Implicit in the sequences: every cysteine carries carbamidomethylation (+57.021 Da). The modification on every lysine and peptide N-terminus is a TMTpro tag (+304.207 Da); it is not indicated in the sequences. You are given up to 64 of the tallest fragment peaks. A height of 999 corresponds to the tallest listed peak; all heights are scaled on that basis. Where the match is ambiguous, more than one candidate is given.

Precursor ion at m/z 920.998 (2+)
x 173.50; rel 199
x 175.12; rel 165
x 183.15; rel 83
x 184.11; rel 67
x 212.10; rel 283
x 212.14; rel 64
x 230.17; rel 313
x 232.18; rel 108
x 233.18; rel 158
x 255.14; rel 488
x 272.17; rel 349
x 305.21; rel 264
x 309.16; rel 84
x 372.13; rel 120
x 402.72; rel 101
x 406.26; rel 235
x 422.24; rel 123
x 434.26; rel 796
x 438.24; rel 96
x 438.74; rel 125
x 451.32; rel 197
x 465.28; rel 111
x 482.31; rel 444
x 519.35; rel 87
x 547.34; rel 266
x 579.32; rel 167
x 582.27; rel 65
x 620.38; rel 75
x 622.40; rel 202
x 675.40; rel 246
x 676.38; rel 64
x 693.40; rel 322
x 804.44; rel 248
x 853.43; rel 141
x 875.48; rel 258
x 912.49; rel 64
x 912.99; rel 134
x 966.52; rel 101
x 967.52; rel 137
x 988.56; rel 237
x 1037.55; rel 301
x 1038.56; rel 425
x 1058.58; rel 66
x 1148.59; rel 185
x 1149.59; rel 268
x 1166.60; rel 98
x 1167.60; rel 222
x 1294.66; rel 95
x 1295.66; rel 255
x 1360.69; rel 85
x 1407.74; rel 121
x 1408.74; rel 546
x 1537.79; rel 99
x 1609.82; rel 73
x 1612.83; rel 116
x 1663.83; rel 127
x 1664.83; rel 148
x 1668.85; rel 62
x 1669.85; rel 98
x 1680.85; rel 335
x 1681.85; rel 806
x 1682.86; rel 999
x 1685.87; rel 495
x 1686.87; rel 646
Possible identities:
* ELQEALCPNPLPR (secure)
Modified residues: only the fixed ones
Molecular formula: C74[13C]7H134N20[15N]2O24S
Monoisotopic mass: 1839.9838 Da
Share of listed intensity explained: 45%
Bonds covered: 10 of 12
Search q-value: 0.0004
Protein match: Huntingtin-associated protein 1 (Hap1, P54256)
Protein positions: 127-139
Neutral mass: 1839.981 Da
Fragment assignments: [(434.26, "b1"), (255.14, "y2-NH3"), (482.31, "y4"), (272.17, "y2"), (693.40, "y6"), (1037.55, "y9"), (212.10, "int(PN)"), (547.34, "b2"), (305.21, "cleaved tag"), (875.48, "b5"), (804.44, "b4"), (675.40, "b3"), (988.56, "b6"), (406.26, "a1"), (1148.59, "b7"), (579.32, "y5-NH3"), (175.12, "y1"), (853.43, "y7"), (422.24, "int(PNPL)"), (1407.74, "y12"), (372.13, "int(CPN)"), (465.28, "y4-NH3"), (966.52, "y8"), (1166.60, "y10"), (1294.66, "y11"), (519.35, "a2"), (309.16, "int(PNP)"), (184.11, "int(PN-CO)"), (676.38, "y6-NH3")]

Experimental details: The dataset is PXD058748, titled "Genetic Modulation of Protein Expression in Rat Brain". Derived from Rattus norvegicus. Recorded for this sample: material: whole brain. Cleaved with trypsin. MS2 spectra: HCD, acquired on Orbitrap Fusion.